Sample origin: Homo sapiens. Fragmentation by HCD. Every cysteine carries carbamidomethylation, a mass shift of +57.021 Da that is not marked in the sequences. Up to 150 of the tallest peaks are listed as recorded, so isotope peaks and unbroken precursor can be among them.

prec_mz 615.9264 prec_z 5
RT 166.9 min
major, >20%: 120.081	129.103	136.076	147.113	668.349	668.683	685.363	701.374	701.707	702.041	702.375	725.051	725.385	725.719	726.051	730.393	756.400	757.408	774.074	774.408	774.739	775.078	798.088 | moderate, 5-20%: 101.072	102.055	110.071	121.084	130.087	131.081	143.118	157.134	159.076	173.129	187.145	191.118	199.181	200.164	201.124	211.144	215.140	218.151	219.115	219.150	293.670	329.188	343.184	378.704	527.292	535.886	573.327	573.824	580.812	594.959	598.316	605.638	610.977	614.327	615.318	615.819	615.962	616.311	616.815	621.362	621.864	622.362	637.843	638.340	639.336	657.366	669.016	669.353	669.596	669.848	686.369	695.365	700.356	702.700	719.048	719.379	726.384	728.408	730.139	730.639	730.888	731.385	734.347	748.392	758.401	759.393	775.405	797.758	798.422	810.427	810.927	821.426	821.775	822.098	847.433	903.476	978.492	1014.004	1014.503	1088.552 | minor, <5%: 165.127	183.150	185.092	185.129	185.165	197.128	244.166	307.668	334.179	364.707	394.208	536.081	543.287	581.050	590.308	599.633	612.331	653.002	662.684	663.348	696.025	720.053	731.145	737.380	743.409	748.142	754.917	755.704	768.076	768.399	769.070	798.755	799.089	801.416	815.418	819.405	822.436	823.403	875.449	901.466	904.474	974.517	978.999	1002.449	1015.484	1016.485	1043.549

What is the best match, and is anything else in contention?
1. SADRLAAAFAVSRLEQDEYALRSHSLAK 99%

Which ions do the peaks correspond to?
101.07 is imm(Q), 102.06 is imm(E), 110.07 is imm(H), 120.08 is imm(F), 121.08 is imm(F) 13C, 129.10 is y(1)-H2O, 130.09 is y(1)-NH3, 131.08 is a(2), 136.08 is imm(Y), 147.11 is y(1), 157.13 is int(LA-CO), 159.08 is b(2), 185.13 is int(LA), 191.12 is int(AF-CO), 201.12 is y(2)-NH3, 218.15 is y(2), 219.12 is int(AF), 307.67 is b(6)²⁺, 334.18 is b(7)-H2O²⁺, 343.18 is b(7)²⁺, 378.70 is b(8)²⁺, 527.29 is int(RLEQ), 543.29 is b(5), 573.33 is y(10)²⁺, 573.82 is y(10)²⁺ 13C, 580.81 is b(12)²⁺, 612.33 is precursor-H2O⁵⁺, 637.84 is y(11)²⁺, 638.34 is y(11)²⁺ 13C, 639.34 is y(16)³⁺, 657.37 is a(7), 668.35 is y(17)³⁺, 668.68 is y(17)³⁺ 13C, 669.02 is y(17)³⁺ 13C2, 669.35 is y(17)³⁺ 13C3, 685.36 is b(7), 686.37 is b(7) 13C, 695.37 is y(12)²⁺, 701.37 is y(18)³⁺, 701.71 is y(18)³⁺ 13C, 702.04 is y(18)³⁺ 13C2, 702.38 is y(18)³⁺ 13C3, 725.05 is y(19)³⁺, 725.39 is y(19)³⁺ 13C, 725.72 is y(19)³⁺ 13C2, 726.05 is y(19)³⁺ 13C3, 728.41 is a(8), 756.40 is b(8), 757.41 is b(8) 13C, 759.39 is y(13)²⁺, 774.07 is y(20)³⁺, 774.41 is y(20)³⁺ 13C, 774.74 is y(20)³⁺ 13C2, 775.08 is y(20)³⁺ 13C3, 797.76 is y(21)³⁺, 798.09 is y(21)³⁺ 13C, 798.42 is y(21)³⁺ 13C2, 798.76 is y(21)³⁺ 13C3, 821.43 is y(22)³⁺, 901.47 is b(17)²⁺, 903.48 is b(9), 904.47 is b(9) 13C, 974.52 is b(10)